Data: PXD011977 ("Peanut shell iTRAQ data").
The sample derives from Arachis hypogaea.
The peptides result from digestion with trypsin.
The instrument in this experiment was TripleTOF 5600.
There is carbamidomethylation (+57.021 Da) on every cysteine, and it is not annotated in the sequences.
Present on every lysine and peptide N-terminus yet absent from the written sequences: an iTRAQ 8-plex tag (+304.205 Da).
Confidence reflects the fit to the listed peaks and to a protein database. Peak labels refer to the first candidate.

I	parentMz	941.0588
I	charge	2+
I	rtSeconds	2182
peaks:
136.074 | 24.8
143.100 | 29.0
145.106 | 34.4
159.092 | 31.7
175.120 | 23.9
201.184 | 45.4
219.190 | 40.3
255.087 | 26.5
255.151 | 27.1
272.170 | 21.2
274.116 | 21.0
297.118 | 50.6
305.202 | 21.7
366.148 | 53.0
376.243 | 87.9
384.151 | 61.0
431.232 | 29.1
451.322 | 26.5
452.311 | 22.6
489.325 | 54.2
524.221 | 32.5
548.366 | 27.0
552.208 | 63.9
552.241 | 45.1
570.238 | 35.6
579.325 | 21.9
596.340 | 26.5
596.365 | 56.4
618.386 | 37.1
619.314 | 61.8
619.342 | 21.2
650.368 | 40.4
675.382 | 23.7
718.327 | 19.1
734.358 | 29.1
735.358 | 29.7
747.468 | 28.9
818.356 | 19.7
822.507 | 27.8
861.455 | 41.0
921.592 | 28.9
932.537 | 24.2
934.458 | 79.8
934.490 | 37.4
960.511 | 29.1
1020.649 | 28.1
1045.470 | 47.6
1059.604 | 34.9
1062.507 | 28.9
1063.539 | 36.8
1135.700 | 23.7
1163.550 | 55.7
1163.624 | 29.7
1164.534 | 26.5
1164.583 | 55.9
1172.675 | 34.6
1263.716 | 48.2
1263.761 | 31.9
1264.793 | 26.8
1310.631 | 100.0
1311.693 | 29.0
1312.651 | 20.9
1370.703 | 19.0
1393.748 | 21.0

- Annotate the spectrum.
  175.12 -> y1 +R; 272.17 -> y2 +P; 596.34 -> y6; 822.51 -> y8 +II; 921.59 -> y9 +V; 1020.65 -> y10 +V; 1135.70 -> y11 +D; 1263.76 -> y13 +GA; 376.24 -> b1 +A; 489.33 -> b2 +L; 618.39 -> b3 +E; 675.38 -> b4 +G; 861.46 -> b6 +AD; 960.51 -> b7 +V; 1059.60 -> b8 +V; 1172.68 -> b9 +I; 579.33 -> y6-NH3; 932.54 -> p-NH3(2+)

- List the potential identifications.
  - ALEGADVVIIPAGVPR: near certain, 99%

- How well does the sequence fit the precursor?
  Calculated m/z: 941.0592; error: -0.4 ppm.

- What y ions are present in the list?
  y1, y2, y6, y8, y9, y10, y11 and y13.

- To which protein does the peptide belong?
  Malate dehydrogenase (Ahy_B03g066347, A0A445A3S6), residues 98 to 113 (shared; other genes: 1).

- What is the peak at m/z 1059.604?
  m/z 1059.604 is identified as b8, representing the first 8 residues (ALEGADVV), charge 1+.